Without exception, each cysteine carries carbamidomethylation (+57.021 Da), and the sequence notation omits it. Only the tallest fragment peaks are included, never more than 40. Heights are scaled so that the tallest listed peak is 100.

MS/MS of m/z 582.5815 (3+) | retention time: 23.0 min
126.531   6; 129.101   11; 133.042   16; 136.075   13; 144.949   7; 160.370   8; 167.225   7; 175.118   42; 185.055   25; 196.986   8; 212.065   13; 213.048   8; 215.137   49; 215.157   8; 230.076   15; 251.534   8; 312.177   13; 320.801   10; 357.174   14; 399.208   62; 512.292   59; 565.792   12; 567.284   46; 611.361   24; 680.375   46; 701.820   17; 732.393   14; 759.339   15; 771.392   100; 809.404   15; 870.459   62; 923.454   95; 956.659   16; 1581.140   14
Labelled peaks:
y1 +R 175.118
y2 +H 312.177
y3 +S 399.208
y4 +L 512.292
y5 +V 611.361
y6 +C 771.392
y7 +V 870.459
b2 +DN 230.076
b2-H2O 212.065
b2-NH3 213.048
C(cam) immonium 133.042
Top candidate: DNNGGCEQ(deam)VCVLSHR, probability 0.65 or DNN(deam)GGCEQVCVLSHR, probability 0.35
Protein match: Low-density lipoprotein receptor-related protein 2 (LRP2, P98164)
Protein positions: 665-679
Observed mass: 1744.723 Da

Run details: Derived from Homo sapiens. Sample details: material: urine; method: MStern blot, Q Exactive, 75 min gradient, DDA. Peptides were generated by digestion with trypsin. The technique used to fragment the peptides was HCD.